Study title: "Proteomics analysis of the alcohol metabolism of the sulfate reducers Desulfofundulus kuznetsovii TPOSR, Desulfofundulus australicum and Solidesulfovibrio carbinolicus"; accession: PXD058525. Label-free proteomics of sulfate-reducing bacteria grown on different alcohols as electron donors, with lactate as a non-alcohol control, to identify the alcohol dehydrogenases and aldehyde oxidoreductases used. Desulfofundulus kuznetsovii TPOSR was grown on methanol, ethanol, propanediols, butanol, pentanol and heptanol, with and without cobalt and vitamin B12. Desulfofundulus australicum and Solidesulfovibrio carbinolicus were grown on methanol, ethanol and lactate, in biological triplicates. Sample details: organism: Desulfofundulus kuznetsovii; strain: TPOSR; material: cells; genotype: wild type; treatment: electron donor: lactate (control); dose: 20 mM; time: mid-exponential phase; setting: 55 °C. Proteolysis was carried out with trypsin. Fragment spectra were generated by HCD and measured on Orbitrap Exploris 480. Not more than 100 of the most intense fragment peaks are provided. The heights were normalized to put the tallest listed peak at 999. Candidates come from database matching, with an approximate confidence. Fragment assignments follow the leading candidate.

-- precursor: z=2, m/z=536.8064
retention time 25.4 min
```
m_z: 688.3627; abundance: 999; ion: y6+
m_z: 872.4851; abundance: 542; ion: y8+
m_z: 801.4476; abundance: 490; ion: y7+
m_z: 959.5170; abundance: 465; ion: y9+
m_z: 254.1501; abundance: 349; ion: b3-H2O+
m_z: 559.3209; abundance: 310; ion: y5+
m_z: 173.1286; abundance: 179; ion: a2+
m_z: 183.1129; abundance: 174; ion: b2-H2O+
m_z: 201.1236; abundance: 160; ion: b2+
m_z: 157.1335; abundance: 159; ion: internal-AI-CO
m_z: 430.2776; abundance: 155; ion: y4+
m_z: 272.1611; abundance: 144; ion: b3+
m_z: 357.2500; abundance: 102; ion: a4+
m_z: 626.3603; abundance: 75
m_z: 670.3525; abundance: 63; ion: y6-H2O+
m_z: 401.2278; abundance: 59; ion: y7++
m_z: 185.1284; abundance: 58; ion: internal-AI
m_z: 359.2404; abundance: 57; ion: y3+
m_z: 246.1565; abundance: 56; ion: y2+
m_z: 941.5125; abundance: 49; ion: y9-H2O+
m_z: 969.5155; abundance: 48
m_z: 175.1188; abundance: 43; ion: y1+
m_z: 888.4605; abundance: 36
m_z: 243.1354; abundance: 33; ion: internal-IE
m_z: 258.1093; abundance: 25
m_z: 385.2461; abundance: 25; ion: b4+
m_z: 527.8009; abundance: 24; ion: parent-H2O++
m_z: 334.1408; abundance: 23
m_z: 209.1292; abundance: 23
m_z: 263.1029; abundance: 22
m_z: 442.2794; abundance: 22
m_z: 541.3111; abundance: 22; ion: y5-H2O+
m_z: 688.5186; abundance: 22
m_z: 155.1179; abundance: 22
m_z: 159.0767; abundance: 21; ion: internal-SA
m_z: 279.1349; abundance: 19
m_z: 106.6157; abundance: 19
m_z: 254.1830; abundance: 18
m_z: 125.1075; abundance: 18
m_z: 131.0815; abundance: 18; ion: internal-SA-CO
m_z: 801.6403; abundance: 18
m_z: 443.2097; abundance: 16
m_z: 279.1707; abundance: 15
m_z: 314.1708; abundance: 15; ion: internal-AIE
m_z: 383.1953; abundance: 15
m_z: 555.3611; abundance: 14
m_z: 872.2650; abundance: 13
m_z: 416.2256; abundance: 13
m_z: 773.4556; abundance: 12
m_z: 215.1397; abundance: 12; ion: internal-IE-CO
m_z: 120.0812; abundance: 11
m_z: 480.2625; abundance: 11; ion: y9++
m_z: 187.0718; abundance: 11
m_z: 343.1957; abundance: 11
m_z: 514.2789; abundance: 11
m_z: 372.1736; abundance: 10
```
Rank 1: LSAIEEALAR
ID confidence: 99%
Other possibilities: none in contention
Modified residues: none | Precursor error: +5.4 ppm | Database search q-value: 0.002 | Protein: DNA-binding protein HU-beta (SAMN02745218_00096, A0A1M4SEF2) | Protein positions: 29-38 | Specificity: one end was not made by the enzyme